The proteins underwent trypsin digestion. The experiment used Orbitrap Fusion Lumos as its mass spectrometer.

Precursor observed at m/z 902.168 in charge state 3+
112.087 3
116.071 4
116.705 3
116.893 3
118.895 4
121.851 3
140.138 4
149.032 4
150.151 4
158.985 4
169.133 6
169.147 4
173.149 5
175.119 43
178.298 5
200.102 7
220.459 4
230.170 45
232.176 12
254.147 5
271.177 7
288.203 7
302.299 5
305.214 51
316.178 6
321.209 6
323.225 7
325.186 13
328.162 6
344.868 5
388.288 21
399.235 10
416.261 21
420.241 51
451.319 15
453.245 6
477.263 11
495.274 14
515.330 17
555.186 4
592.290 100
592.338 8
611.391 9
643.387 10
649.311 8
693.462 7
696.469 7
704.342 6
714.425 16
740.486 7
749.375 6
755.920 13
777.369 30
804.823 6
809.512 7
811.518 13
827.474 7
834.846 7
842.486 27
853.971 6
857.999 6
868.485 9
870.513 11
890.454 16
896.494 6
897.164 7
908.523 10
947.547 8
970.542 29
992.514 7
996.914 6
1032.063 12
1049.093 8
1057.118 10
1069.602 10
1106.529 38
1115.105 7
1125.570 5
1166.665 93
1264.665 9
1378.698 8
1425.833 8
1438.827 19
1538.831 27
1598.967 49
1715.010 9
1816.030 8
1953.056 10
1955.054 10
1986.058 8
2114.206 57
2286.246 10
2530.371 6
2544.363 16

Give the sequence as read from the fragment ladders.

With a charge of 3+, the precursor at m/z 902.168 amounts to 2703.482 Da as a neutral molecule.

y fragments, read from the C-terminus, starting with one water and one proton (19.018):
y1 175.119: +156.101 = R
y2 288.203: +113.084 = L/I
y3 416.261: +128.058 = Q
y4 515.330: +99.069 = V
y5 643.387: +128.057 = Q
y6 714.425: +71.038 = A
y7 842.486: +128.061 = Q
y8 970.542: +128.056 = Q
y9 1069.602: +99.060 = V
y10 1166.665: +97.063 = P
y11 1598.967: +432.302 = K(+304.21)
The gap from the last y ion to the whole peptide (MH+) is 1105.52, which corresponds to a gap that this step does not resolve

From the N-terminus, the b series, with one proton (1.007) as its origin:
b1 420.241: +419.234 = D with the terminal +304.21
b2 477.263: +57.022 = G
b3 592.290: +115.027 = maybe D
b4 649.311: +57.021 = G
b5 777.369: +128.058 = Q
b6 890.454: +113.085 = L/I
b8 1106.529: +216.075 = tentatively C + L/I, or D + T, or E + S, order unknown
b9 1538.831: +432.302 = K(+304.21)
b? 2530.371: +991.540 = a gap that this step does not resolve
MH+ less water exceeds the last b ion by 156.11, corresponding to R

That gives [TMTpro]-DG(115.027 Da)GQL(216.075 Da)K[TMTpro]PVQQAQVQLR; these steps do not settle the rest. Leu and Ile weigh the same, so both are written L.

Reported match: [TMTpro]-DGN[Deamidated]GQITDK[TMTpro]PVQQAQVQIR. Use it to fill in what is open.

Gap 115.027 -> N[Deamidated] (115.027)
Gap 216.075 -> TD (216.075)
Peptide mass: 2703.480 Da (calculated).

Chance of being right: 0.99
Marked peaks:
112.087	R-NH3 immonium
175.119	y1
200.102	int(QA)
271.177	y2-NH3
288.203	y2
305.214	whole tag
325.186	int(PVQ)
328.162	int(QQA)
399.235	y3-NH3
416.261	y3
420.241	b1
453.245	int(PVQQ)
477.263	b2
515.330	y4
592.290	b3
643.387	y5
649.311	b4
714.425	y6
749.375	a5
777.369	b5
842.486	y7
890.454	b6
896.494	precursor-NH3+++
970.542	y8
1069.602	y9
1106.529	b8
1166.665	y10
1538.831	b9
1598.967	y11
2530.371	b18